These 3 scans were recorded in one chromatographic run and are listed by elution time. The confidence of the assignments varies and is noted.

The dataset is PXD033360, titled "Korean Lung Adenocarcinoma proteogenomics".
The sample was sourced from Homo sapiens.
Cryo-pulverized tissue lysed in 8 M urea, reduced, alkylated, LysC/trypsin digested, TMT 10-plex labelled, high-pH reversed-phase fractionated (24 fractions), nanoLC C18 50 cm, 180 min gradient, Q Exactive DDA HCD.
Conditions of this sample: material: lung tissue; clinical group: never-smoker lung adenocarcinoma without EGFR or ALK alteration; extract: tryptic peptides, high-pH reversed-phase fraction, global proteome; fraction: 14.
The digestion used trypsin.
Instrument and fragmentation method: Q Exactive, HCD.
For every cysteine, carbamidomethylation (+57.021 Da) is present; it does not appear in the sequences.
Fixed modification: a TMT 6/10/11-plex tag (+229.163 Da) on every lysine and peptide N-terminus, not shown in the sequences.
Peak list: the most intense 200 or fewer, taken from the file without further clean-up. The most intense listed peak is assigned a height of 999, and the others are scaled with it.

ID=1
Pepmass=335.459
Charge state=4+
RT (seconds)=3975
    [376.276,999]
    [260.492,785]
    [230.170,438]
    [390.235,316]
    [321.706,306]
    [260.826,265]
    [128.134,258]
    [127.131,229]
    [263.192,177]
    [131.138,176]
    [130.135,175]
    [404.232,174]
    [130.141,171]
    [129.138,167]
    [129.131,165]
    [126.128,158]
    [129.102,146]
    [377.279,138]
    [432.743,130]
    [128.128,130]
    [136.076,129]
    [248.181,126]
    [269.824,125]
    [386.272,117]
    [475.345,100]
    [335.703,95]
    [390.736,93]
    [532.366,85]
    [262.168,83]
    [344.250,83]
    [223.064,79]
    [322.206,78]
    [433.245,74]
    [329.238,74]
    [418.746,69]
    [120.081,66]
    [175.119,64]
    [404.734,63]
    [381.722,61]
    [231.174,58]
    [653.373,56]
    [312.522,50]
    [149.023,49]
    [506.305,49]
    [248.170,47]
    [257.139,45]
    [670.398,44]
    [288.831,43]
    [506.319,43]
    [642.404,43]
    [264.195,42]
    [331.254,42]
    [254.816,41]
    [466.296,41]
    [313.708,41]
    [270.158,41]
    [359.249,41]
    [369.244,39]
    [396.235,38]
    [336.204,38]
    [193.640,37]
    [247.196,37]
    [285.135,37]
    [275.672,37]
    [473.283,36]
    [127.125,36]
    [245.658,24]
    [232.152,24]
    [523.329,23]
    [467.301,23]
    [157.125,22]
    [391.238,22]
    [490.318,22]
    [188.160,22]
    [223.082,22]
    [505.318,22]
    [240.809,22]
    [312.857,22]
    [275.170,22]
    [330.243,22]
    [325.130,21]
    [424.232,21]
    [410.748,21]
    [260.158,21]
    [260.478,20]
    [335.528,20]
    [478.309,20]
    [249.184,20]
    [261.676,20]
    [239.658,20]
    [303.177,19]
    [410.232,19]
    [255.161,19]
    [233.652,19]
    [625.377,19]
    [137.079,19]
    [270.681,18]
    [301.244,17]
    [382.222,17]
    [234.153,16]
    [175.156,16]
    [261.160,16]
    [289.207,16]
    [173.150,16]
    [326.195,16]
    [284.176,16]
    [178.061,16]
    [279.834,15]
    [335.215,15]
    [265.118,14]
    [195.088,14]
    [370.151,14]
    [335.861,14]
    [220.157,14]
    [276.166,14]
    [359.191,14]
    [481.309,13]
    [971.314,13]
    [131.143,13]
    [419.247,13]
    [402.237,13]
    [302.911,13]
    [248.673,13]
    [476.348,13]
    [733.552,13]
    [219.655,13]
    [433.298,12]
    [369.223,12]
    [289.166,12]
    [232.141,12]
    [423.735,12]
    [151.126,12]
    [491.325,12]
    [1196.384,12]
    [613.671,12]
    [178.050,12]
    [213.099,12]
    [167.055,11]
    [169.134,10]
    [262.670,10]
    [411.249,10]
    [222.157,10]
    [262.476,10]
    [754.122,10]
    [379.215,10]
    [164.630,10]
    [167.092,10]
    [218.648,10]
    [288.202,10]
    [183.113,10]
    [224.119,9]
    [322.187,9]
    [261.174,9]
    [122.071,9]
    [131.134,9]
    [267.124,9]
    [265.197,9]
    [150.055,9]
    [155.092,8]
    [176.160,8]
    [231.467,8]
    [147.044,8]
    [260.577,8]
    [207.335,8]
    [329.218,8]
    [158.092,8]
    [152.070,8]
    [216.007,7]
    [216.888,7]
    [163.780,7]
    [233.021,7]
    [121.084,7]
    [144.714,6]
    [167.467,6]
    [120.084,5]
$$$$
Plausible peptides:
1. RHFHGVK (95%)
Organism: Homo sapiens
Peak annotations:
  120.081 imm. F
  121.084 imm. F isotope
  126.128 reporter
  127.125 reporter
  127.131 reporter
  128.128 reporter
  128.134 reporter
  129.131 reporter
  129.138 reporter
  130.135 reporter
  130.141 reporter
  131.134 reporter
  131.138 reporter
  131.143 reporter
  193.640 b1 2+
  230.170 whole tag
  231.174 whole tag isotope
  262.168 b2 2+
  262.670 b2 2+ isotope
  269.824 b4 3+
  270.158 b4 3+ isotope
  288.831 b5 3+
  289.166 b5 3+ isotope
  359.249 y1-NH3
  376.276 y1
  377.279 y1 isotope
  386.272 b1
  404.232 b4 2+
  404.734 b4 2+ isotope
  423.735 b5-H2O 2+
  424.232 b5-NH3 2+
  432.743 b5 2+
  433.245 b5 2+ isotope
  475.345 y2
  476.348 y2 isotope
  505.318 b2-H2O
  506.305 b2-NH3
  523.329 b2
  532.366 y3
  642.404 a3
  653.373 b3-NH3
  670.398 b3

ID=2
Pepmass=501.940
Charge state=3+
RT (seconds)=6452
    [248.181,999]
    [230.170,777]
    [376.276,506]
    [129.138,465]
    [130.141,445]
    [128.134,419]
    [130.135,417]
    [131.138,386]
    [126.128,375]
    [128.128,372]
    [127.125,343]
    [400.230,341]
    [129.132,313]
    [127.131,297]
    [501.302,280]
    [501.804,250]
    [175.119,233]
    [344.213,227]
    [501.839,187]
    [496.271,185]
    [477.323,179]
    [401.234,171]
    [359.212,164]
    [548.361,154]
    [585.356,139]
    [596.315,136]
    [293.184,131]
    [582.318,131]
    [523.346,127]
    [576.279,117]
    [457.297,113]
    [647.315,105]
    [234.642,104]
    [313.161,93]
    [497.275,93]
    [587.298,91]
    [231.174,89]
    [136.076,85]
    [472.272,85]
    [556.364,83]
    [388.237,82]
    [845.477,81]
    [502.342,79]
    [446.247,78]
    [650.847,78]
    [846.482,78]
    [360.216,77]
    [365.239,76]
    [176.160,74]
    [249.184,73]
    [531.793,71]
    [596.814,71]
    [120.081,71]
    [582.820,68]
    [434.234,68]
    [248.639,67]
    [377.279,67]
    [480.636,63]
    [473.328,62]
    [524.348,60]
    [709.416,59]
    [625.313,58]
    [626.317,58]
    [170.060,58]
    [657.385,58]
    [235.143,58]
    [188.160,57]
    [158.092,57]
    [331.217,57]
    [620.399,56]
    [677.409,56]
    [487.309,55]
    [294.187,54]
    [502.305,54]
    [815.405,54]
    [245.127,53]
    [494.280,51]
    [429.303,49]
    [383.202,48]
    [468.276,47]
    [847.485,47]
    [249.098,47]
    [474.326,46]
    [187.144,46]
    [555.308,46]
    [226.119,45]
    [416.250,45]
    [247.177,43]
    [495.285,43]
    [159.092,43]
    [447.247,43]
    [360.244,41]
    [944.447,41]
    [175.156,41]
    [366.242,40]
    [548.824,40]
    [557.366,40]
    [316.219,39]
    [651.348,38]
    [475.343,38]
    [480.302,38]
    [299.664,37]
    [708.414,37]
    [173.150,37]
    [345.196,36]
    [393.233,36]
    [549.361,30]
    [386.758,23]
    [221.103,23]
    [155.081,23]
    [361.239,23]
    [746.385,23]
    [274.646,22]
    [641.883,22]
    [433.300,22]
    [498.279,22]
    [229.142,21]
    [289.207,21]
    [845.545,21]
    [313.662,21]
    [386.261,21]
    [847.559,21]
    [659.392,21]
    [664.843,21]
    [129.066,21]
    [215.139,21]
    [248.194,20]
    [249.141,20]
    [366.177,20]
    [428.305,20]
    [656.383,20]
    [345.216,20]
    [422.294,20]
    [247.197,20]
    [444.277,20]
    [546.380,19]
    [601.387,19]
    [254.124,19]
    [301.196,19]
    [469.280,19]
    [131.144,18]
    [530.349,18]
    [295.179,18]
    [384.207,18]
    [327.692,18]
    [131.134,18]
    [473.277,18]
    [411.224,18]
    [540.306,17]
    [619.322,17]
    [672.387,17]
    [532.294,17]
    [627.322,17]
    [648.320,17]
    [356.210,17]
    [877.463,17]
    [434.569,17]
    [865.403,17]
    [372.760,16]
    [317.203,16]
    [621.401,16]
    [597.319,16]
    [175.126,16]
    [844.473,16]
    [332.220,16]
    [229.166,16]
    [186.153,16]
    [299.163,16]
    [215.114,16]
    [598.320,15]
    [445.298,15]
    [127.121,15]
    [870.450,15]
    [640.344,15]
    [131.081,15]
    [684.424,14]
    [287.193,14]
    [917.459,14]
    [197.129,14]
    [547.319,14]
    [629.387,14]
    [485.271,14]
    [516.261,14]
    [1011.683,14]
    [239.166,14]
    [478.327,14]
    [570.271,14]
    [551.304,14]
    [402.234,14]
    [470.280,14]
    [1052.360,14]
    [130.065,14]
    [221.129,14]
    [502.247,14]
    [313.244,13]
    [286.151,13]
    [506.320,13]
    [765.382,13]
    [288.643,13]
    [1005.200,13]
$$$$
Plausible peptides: unknown

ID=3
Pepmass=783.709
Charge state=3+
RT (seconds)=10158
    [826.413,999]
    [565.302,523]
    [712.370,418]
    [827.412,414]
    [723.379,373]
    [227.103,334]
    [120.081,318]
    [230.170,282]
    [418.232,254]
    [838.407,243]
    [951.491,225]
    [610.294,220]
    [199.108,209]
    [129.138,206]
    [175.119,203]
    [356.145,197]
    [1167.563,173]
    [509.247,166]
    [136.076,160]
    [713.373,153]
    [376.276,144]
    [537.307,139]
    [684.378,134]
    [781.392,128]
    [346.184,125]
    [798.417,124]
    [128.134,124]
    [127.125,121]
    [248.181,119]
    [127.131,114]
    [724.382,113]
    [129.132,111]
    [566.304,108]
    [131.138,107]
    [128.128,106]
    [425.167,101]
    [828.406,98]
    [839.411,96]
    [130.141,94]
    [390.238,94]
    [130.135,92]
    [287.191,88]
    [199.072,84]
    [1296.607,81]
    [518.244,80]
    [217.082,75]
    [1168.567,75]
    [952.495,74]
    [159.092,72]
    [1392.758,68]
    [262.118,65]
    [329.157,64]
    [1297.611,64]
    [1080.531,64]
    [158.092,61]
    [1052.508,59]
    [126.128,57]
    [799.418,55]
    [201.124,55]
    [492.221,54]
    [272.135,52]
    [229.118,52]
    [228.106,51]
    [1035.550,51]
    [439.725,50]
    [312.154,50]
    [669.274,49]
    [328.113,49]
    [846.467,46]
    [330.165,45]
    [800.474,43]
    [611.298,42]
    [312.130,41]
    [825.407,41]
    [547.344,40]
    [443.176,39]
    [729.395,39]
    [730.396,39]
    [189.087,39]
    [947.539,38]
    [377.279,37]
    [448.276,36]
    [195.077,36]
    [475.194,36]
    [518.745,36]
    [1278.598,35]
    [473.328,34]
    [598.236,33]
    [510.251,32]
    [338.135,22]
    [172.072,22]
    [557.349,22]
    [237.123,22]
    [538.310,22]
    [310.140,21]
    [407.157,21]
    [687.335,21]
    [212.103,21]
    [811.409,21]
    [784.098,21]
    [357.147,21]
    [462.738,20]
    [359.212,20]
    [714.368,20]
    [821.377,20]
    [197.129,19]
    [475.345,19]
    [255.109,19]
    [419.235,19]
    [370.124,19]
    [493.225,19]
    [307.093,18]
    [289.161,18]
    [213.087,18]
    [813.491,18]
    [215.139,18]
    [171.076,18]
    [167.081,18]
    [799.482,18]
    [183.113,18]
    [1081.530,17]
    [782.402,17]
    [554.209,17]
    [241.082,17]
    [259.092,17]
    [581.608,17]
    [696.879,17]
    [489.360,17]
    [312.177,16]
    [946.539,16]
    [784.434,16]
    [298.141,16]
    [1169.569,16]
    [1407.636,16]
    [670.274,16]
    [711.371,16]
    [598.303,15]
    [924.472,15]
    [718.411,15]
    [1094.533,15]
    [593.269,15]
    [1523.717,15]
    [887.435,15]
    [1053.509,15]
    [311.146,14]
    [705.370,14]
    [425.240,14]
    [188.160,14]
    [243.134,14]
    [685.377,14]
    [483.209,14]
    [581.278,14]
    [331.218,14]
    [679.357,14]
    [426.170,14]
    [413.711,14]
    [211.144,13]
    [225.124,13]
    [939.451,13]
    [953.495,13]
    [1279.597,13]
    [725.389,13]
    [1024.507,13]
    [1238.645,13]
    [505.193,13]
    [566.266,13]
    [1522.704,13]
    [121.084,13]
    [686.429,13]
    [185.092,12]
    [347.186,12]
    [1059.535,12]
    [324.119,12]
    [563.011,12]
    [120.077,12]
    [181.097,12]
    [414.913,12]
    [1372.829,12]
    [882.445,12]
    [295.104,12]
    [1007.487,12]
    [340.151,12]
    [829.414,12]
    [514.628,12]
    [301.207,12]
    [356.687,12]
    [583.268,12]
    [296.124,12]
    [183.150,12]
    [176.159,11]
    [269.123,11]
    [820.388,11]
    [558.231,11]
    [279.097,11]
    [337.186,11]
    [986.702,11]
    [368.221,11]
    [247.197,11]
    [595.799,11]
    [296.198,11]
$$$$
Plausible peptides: no confident match